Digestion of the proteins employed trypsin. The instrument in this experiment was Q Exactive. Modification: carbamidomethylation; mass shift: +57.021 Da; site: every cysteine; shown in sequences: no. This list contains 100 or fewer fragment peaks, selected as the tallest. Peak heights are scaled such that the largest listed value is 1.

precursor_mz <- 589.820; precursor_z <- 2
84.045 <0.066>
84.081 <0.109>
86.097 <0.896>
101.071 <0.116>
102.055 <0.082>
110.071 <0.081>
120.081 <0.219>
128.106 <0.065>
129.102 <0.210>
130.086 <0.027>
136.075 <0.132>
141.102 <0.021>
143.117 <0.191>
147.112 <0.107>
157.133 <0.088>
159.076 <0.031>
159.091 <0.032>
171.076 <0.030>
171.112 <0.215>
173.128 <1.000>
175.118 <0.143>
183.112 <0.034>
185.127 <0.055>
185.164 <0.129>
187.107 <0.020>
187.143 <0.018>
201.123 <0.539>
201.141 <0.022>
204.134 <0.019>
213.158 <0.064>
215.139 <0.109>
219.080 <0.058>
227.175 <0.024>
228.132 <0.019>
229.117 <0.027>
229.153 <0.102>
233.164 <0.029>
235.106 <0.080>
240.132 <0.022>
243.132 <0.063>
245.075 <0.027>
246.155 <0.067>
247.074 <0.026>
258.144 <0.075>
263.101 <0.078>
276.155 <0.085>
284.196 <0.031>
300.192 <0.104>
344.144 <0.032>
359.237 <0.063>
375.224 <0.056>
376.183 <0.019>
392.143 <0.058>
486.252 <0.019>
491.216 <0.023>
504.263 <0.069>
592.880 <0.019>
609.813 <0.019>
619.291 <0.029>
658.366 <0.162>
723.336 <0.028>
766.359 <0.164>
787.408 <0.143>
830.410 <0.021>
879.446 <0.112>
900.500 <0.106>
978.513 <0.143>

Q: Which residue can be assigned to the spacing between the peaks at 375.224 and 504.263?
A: A residue mass of 129.043, that of glutamate (E), matches the observed gap of 129.039.

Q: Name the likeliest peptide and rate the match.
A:
  TVVLFDEVEK	high

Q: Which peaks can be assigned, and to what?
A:
147.112,y1
276.155,y2
375.224,y3
504.263,y4
619.291,y5
766.359,y6
879.446,y7
978.513,y8
201.123,b2
300.192,b3
129.102,y1-H2O
130.086,y1-NH3
258.144,y2-H2O
486.252,y4-H2O
183.112,b2-H2O
173.128,a2
185.164,int. VL-CO
213.158,int. VL
229.117,int. EV
235.106,int. FD-CO
245.075,int. DE
263.101,int. FD
344.144,int. DEV
392.143,int. FDE
491.216,int. FDEV
84.045,imm E-H2O
84.081,imm K-NH3
86.097,imm L/I
102.055,imm E
120.081,imm F

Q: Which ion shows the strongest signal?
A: The ion a2 gives the peak at m/z 173.128; it corresponds to the first 2 residues (TV), charge 1+, minus CO.

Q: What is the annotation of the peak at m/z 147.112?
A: m/z 147.112 is identified as y1, representing the last residue (K), charge 1+.